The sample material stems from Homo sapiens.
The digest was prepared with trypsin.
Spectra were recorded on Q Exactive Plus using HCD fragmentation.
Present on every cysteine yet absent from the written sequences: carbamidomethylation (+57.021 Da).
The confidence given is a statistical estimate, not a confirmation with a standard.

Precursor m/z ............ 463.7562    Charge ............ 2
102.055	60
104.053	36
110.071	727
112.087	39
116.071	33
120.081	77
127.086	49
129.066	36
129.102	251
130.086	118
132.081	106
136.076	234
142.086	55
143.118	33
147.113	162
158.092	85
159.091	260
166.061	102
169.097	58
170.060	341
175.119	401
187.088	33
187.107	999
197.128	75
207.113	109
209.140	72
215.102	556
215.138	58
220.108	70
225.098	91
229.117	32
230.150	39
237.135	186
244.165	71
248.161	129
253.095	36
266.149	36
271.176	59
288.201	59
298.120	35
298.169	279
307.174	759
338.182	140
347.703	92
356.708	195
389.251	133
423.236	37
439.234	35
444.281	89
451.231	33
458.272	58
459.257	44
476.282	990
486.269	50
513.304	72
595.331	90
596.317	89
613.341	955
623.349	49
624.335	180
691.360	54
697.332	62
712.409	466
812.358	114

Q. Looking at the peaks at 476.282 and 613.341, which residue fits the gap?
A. Gap: 137.059 | Match: histidine (H) | Residue mass: 137.059

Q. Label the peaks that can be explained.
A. y1 +R (175.119), y2 +L (288.201), y3 +T (389.251), y4 +S (476.282), y5 +H (613.341), y5^2 (307.174), y6 +V (712.409), y6^2 (356.708), b2 +DV (215.102), b4 +VH (451.231), y1-17 (158.092), y2-17 (271.176), y4-18 (458.272), y4-17 (459.257), y5-18 (595.331), y5-17 (596.317), y5-18^2 (298.169), y6-18^2 (347.703), a2 (187.107), a4 (423.236), internal-TL-18 (197.128), internal-VH-28 (209.140), internal-TL (215.138), internal-HS (225.098), internal-VH (237.135), H immonium (110.071), R-17 immonium (112.087)

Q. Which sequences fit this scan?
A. DVVHSTLR 0.99